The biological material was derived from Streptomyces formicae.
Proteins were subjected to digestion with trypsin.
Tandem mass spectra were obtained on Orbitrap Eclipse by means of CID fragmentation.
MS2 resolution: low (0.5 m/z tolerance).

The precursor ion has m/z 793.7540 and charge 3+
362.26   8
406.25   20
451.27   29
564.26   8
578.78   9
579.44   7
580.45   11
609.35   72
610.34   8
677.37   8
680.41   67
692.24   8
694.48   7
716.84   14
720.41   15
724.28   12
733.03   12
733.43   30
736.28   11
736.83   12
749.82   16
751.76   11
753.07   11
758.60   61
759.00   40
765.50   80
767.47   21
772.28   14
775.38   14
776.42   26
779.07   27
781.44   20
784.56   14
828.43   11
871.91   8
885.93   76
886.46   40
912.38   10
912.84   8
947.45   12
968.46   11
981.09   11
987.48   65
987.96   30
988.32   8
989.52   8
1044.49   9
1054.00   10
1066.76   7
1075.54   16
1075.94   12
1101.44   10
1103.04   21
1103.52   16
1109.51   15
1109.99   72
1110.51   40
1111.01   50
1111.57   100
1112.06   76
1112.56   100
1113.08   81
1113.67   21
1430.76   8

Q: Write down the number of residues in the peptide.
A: A total of 14 residues.

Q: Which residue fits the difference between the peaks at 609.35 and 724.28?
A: They sit 114.93 apart, and that matches aspartate (D) (residue mass 115.03).

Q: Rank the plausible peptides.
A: (tmtpro)-TPWEEFEK(tmtpro)DYATVR 0.99

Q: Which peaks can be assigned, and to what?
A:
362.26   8 [?]
406.25   20 [b(1)]
451.27   29 [?]
564.26   8 [?]
578.78   9 [y(7)++]
579.44   7 [?]
580.45   11 [?]
609.35   72 [y(5)]
610.34   8 [y(5) isotope]
677.37   8 [?]
680.41   67 [?]
692.24   8 [?]
694.48   7 [?]
716.84   14 [y(9)++]
720.41   15 [?]
724.28   12 [y(6)]
733.03   12 [?]
733.43   30 [?]
736.28   11 [?]
736.83   12 [?]
749.82   16 [?]
751.76   11 [?]
753.07   11 [?]
758.60   61 [?]
759.00   40 [?]
765.50   80 [?]
767.47   21 [?]
772.28   14 [?]
775.38   14 [?]
776.42   26 [?]
779.07   27 [?]
781.44   20 [y(10)++]
784.56   14 [?]
828.43   11 [b(8)++]
871.91   8 [?]
885.93   76 [b(9)++]
886.46   40 [?]
912.38   10 [?]
912.84   8 [?]
947.45   12 [b(5)]
968.46   11 [?]
981.09   11 [?]
987.48   65 [y(13)++]
987.96   30 [?]
988.32   8 [?]
989.52   8 [?]
1044.49   9 [b(12)-H2O++]
1054.00   10 [b(12)++]
1066.76   7 [?]
1075.54   16 [?]
1075.94   12 [?]
1101.44   10 [?]
1103.04   21 [b(13)++]
1103.52   16 [?]
1109.51   15 [?]
1109.99   72 [?]
1110.51   40 [?]
1111.01   50 [?]
1111.57   100 [?]
1112.06   76 [?]
1112.56   100 [?]
1113.08   81 [?]
1113.67   21 [?]
1430.76   8 [?]

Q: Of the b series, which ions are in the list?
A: b1, b5, b8, b9, b12 and b13.

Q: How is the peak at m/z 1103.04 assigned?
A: It is b(13)++ at m/z 1103.04: the first 13 residues (TPWEEFEKDYATV), charge 2+.